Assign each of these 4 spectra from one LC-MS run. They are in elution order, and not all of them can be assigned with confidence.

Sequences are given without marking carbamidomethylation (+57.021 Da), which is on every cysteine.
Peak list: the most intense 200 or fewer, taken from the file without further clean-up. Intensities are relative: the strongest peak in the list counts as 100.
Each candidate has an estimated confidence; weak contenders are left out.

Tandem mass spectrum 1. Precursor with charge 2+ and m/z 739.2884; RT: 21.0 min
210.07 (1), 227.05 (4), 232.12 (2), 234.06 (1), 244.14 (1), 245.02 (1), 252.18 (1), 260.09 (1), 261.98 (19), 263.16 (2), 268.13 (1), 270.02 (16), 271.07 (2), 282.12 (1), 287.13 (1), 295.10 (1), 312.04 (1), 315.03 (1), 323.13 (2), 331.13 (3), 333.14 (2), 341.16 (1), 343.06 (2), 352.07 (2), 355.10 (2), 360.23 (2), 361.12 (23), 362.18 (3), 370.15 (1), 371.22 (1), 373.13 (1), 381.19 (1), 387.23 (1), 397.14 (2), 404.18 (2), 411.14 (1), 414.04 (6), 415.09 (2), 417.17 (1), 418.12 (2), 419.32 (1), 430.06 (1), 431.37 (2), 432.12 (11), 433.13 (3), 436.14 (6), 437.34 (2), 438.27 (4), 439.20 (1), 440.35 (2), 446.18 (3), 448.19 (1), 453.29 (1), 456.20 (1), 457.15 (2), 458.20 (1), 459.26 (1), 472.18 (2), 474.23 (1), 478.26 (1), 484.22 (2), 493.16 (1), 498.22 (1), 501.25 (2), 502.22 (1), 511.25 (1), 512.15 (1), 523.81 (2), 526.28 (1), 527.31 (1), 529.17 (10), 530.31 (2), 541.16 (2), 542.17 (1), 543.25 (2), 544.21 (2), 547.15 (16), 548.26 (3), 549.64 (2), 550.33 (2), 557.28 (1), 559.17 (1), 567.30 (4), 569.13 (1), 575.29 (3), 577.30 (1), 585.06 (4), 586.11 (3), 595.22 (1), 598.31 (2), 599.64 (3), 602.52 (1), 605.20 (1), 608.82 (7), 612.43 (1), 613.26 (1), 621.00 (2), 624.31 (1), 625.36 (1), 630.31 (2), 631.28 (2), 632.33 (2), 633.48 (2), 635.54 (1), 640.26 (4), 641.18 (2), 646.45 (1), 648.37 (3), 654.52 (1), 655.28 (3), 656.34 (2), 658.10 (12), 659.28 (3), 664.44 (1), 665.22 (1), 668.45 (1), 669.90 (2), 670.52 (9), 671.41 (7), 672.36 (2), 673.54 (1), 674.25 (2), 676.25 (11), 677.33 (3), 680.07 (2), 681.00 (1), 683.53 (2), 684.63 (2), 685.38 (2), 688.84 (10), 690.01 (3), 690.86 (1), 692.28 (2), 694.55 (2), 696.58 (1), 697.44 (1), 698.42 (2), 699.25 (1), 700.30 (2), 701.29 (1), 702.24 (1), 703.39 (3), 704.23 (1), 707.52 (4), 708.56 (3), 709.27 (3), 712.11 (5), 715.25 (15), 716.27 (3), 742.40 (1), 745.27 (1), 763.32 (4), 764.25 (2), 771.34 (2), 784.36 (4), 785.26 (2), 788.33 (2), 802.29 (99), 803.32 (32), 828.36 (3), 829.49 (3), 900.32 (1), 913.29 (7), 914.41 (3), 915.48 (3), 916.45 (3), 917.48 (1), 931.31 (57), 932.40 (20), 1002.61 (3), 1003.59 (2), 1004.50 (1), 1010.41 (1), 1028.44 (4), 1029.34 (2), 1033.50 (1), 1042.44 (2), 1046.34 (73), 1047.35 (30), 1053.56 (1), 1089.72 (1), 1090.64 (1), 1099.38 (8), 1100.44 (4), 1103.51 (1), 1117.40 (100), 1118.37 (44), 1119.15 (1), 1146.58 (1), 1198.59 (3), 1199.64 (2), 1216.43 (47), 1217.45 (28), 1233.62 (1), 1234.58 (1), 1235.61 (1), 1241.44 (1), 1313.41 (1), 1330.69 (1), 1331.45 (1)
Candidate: unassigned

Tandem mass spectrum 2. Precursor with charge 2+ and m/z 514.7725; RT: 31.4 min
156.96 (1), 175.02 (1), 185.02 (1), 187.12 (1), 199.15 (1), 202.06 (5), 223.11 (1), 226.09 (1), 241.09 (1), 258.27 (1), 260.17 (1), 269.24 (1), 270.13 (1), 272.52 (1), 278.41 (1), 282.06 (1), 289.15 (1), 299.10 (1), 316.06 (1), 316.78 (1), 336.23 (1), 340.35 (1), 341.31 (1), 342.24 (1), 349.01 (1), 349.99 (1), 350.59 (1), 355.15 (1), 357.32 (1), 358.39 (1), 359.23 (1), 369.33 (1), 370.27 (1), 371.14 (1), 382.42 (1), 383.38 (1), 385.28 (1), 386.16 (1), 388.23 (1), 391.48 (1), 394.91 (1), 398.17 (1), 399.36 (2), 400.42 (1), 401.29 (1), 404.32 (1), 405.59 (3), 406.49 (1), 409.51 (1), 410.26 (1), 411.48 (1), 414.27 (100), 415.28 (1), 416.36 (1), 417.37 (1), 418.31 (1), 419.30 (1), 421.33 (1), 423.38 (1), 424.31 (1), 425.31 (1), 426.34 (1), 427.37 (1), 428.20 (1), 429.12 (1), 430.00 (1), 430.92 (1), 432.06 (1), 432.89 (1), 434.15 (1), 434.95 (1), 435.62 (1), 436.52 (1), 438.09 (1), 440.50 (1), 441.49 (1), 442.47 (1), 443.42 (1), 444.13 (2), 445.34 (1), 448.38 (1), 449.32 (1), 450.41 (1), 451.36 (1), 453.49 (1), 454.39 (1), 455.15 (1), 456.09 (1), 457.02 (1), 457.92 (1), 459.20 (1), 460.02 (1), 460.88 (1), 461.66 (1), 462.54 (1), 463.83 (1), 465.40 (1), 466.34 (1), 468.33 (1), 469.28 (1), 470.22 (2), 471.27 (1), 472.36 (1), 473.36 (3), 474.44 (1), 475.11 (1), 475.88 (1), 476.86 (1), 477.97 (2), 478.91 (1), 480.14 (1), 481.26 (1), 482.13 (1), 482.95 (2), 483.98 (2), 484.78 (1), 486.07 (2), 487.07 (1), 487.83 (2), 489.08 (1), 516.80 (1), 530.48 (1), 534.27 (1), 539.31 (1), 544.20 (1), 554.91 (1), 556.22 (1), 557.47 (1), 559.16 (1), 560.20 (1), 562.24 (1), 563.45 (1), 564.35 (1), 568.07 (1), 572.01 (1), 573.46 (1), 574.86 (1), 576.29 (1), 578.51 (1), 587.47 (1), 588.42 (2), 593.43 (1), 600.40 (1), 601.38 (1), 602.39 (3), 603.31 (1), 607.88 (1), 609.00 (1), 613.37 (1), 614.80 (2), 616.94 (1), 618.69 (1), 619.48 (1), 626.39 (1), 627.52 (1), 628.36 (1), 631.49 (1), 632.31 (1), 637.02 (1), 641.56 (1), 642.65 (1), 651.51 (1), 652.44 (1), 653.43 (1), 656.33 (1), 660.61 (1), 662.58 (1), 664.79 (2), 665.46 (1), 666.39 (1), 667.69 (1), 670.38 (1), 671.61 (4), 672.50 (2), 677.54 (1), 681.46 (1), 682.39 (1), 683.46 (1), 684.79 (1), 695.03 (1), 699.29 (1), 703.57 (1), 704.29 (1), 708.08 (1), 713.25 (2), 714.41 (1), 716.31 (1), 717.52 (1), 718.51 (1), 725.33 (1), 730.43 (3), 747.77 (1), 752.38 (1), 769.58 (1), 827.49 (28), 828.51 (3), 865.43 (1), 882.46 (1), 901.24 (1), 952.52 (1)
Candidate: SNPQENVLK, confident
Modifications: none
Molecular formula: C43H73N13O16
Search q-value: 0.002
Protein's organism: Mesomycoplasma hyopneumoniae
Assignments:
b2	202.06
a4	399.36
y7 2+	414.27
y4	473.36
y4 iso1	474.44
y5	602.39
y5 iso1	603.31
y6	730.43
y7	827.49
y7 iso1	828.51

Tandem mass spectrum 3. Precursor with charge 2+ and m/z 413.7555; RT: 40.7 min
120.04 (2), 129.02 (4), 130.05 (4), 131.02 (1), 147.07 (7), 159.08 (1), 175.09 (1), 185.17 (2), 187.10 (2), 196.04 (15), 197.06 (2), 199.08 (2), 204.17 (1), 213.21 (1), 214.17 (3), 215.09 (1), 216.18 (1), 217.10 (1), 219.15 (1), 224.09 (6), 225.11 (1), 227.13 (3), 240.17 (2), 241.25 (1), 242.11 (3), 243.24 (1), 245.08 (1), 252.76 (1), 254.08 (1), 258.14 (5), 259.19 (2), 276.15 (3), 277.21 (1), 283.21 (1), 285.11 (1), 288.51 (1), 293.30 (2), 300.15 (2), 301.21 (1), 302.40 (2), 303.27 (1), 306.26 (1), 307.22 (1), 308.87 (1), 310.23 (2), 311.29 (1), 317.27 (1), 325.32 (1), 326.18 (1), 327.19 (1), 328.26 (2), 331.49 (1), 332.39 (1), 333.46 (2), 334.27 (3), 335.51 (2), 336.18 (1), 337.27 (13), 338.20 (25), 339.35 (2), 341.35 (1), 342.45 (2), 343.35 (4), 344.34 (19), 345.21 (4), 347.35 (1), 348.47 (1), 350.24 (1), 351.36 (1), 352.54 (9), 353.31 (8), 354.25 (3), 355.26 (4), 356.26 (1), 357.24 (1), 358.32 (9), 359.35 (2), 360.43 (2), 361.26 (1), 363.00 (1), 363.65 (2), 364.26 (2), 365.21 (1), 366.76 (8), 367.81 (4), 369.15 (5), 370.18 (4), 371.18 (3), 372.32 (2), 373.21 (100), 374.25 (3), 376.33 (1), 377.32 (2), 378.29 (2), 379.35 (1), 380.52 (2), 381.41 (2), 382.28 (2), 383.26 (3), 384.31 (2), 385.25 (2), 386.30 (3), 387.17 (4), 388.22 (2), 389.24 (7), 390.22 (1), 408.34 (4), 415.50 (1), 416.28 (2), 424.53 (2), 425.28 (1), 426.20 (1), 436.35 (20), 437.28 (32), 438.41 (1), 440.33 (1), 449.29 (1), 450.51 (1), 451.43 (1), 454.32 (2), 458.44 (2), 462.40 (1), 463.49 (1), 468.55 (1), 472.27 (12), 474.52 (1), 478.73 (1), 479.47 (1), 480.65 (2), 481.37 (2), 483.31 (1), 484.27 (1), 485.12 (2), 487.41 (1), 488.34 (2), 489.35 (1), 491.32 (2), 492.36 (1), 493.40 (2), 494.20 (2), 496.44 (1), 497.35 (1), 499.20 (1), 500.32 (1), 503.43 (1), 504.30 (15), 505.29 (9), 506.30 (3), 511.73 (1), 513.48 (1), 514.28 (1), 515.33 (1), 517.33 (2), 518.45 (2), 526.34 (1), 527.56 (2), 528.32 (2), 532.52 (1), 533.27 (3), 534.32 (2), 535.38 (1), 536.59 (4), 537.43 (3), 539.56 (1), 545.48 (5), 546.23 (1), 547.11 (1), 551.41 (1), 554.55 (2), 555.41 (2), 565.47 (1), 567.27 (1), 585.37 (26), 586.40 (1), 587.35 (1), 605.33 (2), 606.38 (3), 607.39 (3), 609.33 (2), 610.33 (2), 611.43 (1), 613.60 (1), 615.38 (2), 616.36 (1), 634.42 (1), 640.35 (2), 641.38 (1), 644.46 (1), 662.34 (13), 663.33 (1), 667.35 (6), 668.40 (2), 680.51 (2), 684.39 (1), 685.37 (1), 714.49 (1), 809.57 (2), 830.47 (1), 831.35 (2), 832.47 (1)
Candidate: QILVPEK, likely
Assignments:
y1	147.07
a2	214.17
b2-H2O	224.09
b2	242.11
y2-H2O	258.14
y2	276.15
b3-H2O	337.27
b3-NH3	338.20
y3	373.21
y3 iso1	374.25
b4-H2O	436.35
b4-NH3	437.28
b4-NH3 iso1	438.41
y4	472.27
b5-H2O	533.27
y5	585.37
y5 iso1	586.40
b6-H2O	662.34
b6-H2O iso1	663.33

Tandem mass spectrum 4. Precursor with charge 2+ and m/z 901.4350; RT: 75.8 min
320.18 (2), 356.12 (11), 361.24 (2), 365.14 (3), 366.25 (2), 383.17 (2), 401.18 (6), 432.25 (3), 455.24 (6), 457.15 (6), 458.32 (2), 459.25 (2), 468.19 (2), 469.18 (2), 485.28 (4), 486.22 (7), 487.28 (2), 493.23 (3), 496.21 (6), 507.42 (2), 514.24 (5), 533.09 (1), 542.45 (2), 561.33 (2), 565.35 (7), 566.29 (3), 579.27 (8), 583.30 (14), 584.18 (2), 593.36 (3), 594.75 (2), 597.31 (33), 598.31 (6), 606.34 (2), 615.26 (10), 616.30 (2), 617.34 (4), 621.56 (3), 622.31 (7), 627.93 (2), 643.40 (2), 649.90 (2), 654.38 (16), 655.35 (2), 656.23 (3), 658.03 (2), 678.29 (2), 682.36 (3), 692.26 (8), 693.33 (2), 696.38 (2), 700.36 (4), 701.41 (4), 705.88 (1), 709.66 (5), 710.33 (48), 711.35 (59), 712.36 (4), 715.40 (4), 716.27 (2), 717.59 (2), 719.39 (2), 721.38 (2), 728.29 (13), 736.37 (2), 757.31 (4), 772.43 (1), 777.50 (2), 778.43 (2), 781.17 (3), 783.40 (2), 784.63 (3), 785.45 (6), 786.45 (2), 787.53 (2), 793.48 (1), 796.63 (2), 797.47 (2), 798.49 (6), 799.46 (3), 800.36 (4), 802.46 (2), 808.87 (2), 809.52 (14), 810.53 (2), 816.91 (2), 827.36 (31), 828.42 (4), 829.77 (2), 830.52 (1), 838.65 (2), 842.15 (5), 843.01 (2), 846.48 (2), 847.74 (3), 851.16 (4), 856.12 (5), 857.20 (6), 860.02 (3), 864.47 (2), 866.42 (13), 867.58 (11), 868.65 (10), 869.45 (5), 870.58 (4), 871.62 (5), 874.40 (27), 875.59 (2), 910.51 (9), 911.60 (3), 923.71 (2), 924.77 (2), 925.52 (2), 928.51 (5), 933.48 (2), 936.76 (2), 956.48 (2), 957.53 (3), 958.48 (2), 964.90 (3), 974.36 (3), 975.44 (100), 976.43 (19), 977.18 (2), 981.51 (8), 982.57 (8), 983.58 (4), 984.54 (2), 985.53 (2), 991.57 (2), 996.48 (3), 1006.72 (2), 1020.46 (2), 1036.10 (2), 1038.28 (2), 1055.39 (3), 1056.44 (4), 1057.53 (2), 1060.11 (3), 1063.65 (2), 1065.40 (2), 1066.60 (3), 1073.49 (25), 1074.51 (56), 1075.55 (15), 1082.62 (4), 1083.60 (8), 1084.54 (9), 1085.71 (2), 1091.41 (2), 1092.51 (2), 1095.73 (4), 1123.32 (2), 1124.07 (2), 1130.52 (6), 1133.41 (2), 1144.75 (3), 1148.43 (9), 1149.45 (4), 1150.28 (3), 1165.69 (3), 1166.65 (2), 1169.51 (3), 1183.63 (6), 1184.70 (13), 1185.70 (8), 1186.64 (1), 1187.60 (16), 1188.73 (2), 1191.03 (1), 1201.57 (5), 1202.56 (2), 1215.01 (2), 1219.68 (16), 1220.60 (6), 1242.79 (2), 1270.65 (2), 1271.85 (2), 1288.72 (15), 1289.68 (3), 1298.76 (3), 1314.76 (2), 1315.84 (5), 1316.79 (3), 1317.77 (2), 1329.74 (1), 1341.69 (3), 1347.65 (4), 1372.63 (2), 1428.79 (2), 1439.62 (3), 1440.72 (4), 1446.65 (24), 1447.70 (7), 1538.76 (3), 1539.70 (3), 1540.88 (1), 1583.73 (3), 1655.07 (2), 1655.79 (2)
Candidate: no reliable match

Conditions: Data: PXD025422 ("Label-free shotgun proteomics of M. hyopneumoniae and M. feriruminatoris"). The study's record names Mesomycoplasma hyopneumoniae 232 and Mycoplasma feriruminatoris. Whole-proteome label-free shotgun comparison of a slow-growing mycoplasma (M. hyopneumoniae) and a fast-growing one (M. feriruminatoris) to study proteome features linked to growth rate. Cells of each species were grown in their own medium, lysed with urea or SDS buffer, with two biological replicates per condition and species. Recorded for this sample: strain: 232; material: cells; medium: Hayflick medium without glucose with 0.5% sodium pyruvate; time: 48 h growth. Digested with trypsin. MS2 spectra: CID, acquired on LTQ Orbitrap Velos. MS2 resolution: low (0.5 m/z tolerance).